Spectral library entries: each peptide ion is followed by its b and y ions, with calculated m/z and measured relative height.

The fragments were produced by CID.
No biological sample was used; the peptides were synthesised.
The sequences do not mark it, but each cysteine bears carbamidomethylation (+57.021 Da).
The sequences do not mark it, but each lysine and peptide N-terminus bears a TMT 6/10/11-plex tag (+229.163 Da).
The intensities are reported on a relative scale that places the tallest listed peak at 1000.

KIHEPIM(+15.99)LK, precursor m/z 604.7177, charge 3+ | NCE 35
    376.276 [167] (y1)
    419.289 [417] (b3++)
    423.770 [167] (y5++)
    483.810 [1000] (b4++)
    489.360 [167] (y2)
    532.337 [83] (b5++)
    587.428 [83] (b1)
    588.879 [250] (b6++)
    636.395 [167] (y3)
    662.397 [83] (b7++)
    837.571 [83] (b3)
    846.532 [333] (y5)
    966.614 [167] (b4)

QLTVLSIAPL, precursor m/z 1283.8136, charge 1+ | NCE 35
    471.313 [87] (b2)
    572.361 [152] (b3)
    671.429 [326] (b4)
    784.513 [435] (b5)
    871.545 [391] (b6)
    984.629 [217] (b7)
    1055.666 [1000] (b8)

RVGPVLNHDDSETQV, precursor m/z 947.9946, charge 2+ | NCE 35
    386.271 [50] (b1)
    483.308 [30] (b7++)
    485.340 [20] (b2)
    542.361 [30] (b3)
    551.838 [70] (b8++)
    563.267 [10] (y5)
    609.351 [480] (b9++)
    666.865 [1000] (b10++)
    678.294 [10] (y6)
    710.381 [110] (b11++)
    738.482 [70] (b5)
    774.902 [360] (b12++)
    793.321 [10] (y7)
    825.426 [140] (b13++)
    851.566 [160] (b6)
    889.455 [610] (b14++)
    930.380 [360] (y8)
    965.609 [130] (b7)
    1044.423 [50] (y9)
    1102.668 [70] (b8)
    1157.507 [30] (y10)
    1217.695 [170] (b9)
    1332.722 [140] (b10)
    1353.628 [20] (y12)
    1410.650 [30] (y13)
    1419.754 [20] (b11)
    1509.718 [30] (y14)
    1548.797 [20] (b12)